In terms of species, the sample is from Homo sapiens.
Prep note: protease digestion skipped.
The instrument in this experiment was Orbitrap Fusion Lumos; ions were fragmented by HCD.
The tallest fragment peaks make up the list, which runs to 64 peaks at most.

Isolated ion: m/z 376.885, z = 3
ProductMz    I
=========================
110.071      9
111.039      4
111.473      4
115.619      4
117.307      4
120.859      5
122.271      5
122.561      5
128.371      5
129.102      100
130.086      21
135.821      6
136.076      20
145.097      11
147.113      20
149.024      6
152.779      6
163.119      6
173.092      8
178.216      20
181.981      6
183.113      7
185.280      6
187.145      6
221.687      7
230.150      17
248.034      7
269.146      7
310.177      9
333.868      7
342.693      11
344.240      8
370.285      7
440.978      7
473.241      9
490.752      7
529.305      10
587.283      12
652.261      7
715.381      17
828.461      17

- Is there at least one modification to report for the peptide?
  The answer is no.

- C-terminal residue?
  Lysine [K].

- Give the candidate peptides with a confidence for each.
  ATKIKNYYK (very strong)

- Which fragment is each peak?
    147.113 y1
  310.177 y2
  473.241 y3
  587.283 y4
  715.381 y5
  828.461 y6
  529.305 y8^2
  173.092 b2
  129.102 y1-H2O
  130.086 y1-NH3
  145.097 a2
  136.076 Y immonium

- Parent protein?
  Transcription initiation factor TFIID subunit 1-like (TAF1L, Q8IZX4), residues 716 to 724; number of other genes with the same peptide: 1.

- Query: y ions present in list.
  y1, y2, y3, y4, y5, y6 and y8.

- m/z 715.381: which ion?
  The signal at m/z 715.381 is annotated y5: the last 5 residues (KNYYK), charge 1+.

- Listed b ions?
  b2.